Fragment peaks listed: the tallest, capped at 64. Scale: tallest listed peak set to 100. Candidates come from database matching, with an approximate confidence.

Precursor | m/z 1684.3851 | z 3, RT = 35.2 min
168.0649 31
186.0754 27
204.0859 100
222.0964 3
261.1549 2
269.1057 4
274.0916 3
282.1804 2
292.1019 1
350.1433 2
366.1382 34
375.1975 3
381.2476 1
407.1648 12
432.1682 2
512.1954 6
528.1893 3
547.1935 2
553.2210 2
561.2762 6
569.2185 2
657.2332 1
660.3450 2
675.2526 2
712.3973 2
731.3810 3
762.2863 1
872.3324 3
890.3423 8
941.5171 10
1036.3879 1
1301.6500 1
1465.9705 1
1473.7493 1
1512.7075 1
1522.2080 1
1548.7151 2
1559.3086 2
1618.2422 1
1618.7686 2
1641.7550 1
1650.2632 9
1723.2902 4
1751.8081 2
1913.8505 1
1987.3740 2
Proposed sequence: MHYDQSQPPYYNVTAM[+15.9949]NVPIAVWNGGK plus an N-glycan near 1955 Da; its composition is open, fairly confident
Observed mass: 5050.133 Da
Assigned peaks: 168.06 ox HexNAc-2H2O | 186.08 ox HexNAc-H2O | 204.09 ox HexNAc | 261.15 y(3) | 269.11 b(2) | 274.09 ox NeuAc-H2O | 282.18 internal PIA | 292.10 ox NeuAc | 366.14 ox HexHexNAc | 375.20 y(4) | 381.25 internal VPIA | 432.17 b(3) | 528.19 ox Hex2HexNAc | 547.19 b(4) | 561.28 y(5) | 657.23 ox HexHexNAcNeuAc | 660.35 y(6) | 675.25 b(5) | 731.38 y(7) | 762.29 b(6) | 872.33 b(7)-H2O | 890.34 b(7) | 941.52 y(9) | 1473.75 y(14) | 1548.72 Y0 2+ | 1650.26 Y1 2+ | 1751.81 Y2 2+ | 1913.85 Y4 2+

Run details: Proteins were subjected to digestion with trypsin. MS/MS fragmentation: HCD.